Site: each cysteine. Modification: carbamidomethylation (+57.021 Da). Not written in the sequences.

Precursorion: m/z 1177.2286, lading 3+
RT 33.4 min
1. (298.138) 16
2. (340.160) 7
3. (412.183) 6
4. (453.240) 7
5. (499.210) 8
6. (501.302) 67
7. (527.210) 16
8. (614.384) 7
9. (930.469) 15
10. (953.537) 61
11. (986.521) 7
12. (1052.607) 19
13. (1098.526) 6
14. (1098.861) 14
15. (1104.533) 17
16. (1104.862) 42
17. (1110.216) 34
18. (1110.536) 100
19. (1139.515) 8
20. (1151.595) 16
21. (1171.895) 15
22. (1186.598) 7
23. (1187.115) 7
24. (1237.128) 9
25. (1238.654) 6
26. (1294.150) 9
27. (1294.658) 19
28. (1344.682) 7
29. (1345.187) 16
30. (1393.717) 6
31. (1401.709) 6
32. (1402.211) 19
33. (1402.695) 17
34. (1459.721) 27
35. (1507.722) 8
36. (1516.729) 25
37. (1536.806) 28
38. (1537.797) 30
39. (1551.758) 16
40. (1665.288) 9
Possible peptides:
1. NSPEANDNTNTATDIIANHPSNADVPQNLPAVSK - 90%
PTMs: none | Elemental formula: C146H233N45O57 | Monoisotopic mass: 3528.6717 Da | Precursor error: -2.2 ppm | Share of listed intensity explained: 52%
Peak annotations: 501.302 is y5; 614.384 is y6; 953.537 is y9; 1052.607 is y10; 1238.654 is y12; 1536.806 is y15; 986.521 is y19++; 1186.598 is y23++; 1237.128 is y24++; 1294.150 is y25++; 1344.682 is y26++; 1401.709 is y27++; 1551.758 is y30++; 499.210 is b5; 1507.722 is y29-NH3++; 298.138 is int(PEA); 340.160 is int(PQN); 412.183 is int(PEAN); 527.210 is int(PEAND); 1294.658 is y25++ 13C; 1345.187 is y26++ 13C; 1402.211 is y27++ 13C; 1537.797 is y15 13C

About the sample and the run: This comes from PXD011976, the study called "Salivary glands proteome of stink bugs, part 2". The biological source of the sample is Nezara viridula. Salivary glands from four mature females dissected, crushed and sonicated in extraction buffer; reduced, alkylated, cleaned up with a 2D Clean-Up Kit, digested in solution with trypsin; LC-MS/MS on Q Exactive Plus, positive ion mode. Proteolysis was carried out with trypsin. Source instrument: Q Exactive Plus.